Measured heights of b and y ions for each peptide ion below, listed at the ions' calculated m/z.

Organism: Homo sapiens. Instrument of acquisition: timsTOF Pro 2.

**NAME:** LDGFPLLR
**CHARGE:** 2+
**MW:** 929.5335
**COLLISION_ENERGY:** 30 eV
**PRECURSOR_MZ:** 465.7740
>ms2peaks
{229.118, 31} "b2",{286.140, 39} "b3",{288.203, 30} "y2",{401.287, 40} "y3",{498.340, 54} "y4",{643.345, 30} "b6",
{645.408, 40} "y5",{702.430, 100} "y6",{817.457, 76} "y7"
END

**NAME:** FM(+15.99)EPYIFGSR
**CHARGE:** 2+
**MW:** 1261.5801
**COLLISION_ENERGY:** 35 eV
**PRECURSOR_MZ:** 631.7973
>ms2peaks
{295.111, 57} "b2",{319.172, 56} "y3",{466.241, 64} "y4",{579.325, 88} "y5",{797.354, 67} "b6",{839.441, 74} "y7",
{968.484, 100} "y8"
END

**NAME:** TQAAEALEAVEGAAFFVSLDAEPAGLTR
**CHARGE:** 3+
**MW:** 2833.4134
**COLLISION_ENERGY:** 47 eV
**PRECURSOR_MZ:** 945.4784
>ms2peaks
{372.188, 44} "b4",{389.251, 50} "y3",{614.362, 100} "y6",{685.352, 42} "b7",{743.405, 34} "y7",{814.442, 48} "y8",
{885.431, 47} "b9",{929.469, 47} "y9",{1129.585, 51} "y11",{1228.653, 28} "y12",{1312.638, 6} "b14"
END

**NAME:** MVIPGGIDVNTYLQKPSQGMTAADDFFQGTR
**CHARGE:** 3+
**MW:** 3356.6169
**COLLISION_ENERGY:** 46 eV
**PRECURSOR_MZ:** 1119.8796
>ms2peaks
{231.116, 100} "b2",{344.200, 46} "b3",{668.380, 33} "b7",{755.383, 39} "y6",{864.886, 46} "y16^2",{882.475, 29} "b9",
{1056.474, 28} "y9",{1288.116, 19} "y23^2",{1345.629, 15} "y24^2",{1402.171, 36} "y25^2",{1507.719, 30} "y28^2"
END

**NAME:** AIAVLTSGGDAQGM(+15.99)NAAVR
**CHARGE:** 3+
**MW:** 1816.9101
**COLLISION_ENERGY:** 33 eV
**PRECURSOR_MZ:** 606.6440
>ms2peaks
{185.128, 27} "b2",{256.166, 32} "b3",{345.224, 41} "y3",{355.234, 27} "b4",{416.262, 46} "y4",{431.714, 96} "y8^2",
{530.305, 77} "y5",{553.256, 43} "y11^2",{569.366, 42} "b6",{625.283, 29} "y13^2",{675.807, 38} "y14^2",{677.340, 46} "y6",
{732.349, 68} "y15^2",{734.361, 73} "y7",{781.883, 53} "y16^2",{817.402, 100} "y17^2",{862.420, 51} "y8",{885.468, 71} "b10",
{933.457, 12} "y9",{956.505, 15} "b11",{1048.484, 48} "y10",{1084.563, 14} "b12",{1162.527, 36} "y12",{1249.559, 32} "y13",
{1350.607, 28} "y14",{1463.691, 14} "y15"
END

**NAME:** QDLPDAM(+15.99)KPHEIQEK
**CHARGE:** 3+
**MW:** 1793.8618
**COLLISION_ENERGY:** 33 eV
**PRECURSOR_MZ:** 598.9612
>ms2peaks
{276.155, 41} "y2",{357.177, 38} "b3",{404.214, 31} "y3",{440.730, 44} "y7^2",{504.777, 43} "y8^2",{517.298, 21} "y4",
{569.257, 35} "b5",{613.814, 57} "y10^2",{639.793, 43} "b11^2",{646.341, 65} "y5",{671.327, 40} "y11^2",{719.853, 100} "y12^2",
{776.395, 35} "y13^2",{783.400, 29} "y6",{833.909, 29} "y14^2",{880.452, 63} "y7",{1155.583, 20} "y9"
END

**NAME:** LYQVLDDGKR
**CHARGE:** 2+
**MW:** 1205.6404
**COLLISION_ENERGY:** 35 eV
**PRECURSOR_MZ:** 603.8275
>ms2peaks
{277.155, 24} "b2",{360.235, 73} "y3",{405.213, 75} "b3",{475.262, 84} "y4",{504.282, 100} "b4",{590.289, 53} "y5",
{703.373, 94} "y6",{802.442, 93} "y7",{930.500, 72} "y8",{1093.564, 25} "y9"
END

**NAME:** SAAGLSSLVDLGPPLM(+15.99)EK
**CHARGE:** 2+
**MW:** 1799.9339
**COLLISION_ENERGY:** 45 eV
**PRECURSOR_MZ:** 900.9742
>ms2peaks
{287.135, 94} "b4",{487.251, 41} "b6",{574.283, 75} "b7",{633.328, 24} "y5",{730.380, 44} "y6",{787.402, 45} "y7",
{900.486, 100} "y8",{901.463, 25} "b10",{1014.547, 34} "b11",{1015.513, 10} "y9",{1071.568, 9} "b12",{1114.581, 60} "y10",
{1314.697, 43} "y12",{1401.729, 37} "y13"
END